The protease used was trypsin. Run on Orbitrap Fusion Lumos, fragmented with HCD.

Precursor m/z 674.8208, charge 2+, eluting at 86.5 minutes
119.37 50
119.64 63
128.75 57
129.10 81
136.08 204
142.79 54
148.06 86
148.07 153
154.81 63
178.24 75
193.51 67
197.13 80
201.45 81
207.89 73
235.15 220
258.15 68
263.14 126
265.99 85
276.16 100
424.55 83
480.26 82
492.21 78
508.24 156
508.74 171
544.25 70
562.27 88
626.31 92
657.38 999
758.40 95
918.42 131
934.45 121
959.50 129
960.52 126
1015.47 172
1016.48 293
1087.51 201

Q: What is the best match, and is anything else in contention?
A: YVAPC[+57.0215]YAYVSR
Match confidence: 0.99

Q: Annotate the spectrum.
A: 235.15 a2; 136.08 imm(Y); 1087.51 b9; 1015.47 y8; 508.74 y8++ isotope; 508.24 y8++; 918.42 y7; 263.14 b2; 758.40 y6